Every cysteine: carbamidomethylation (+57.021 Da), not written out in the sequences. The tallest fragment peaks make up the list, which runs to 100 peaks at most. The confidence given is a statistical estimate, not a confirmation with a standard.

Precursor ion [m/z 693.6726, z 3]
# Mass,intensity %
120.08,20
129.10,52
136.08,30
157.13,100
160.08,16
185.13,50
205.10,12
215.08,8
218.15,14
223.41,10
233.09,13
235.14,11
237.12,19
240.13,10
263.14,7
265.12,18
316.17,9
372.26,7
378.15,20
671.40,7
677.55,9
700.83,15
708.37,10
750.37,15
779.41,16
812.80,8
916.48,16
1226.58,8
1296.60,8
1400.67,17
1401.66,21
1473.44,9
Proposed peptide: AIMTYVSSFYHAFSGAQKA
Match confidence: very strong
Molecular formula: C96H139N23O27S
Precursor mass error: +1.4 ppm
Cleavages seen: 9 of 18
Measured neutral mass: 2077.996 Da
Termini: one end was not made by the enzyme
Order not fixed by the main ion series: A1-I2, T4-Y5, F9-Y10, F13-Q17, K18-A19
Explained peaks:
ion	m/z
a2	157.13
b2	185.13
imm Y	136.08
imm F	120.08
int TY-CO	237.12
int TY	265.12
y13	1400.67
y8	779.41
y9	916.48
y13²⁺	700.83
y14²⁺	750.37
y2	218.15
int MT	233.09
int MT-CO	205.10
int YV-CO	235.14
y7	708.37
b3	316.17
int MT-H2O	215.08
y11	1226.58
y12-NH3	1296.60
int YV	263.14

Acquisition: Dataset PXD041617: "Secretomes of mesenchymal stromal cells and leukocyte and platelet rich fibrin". The sample was obtained from Homo sapiens. The sample: material: L-PRF conditioned medium; extract: conditioned medium, 3 kDa ultrafiltration. Protein digestion was performed with trypsin. Setup: LTQ Orbitrap Elite, HCD.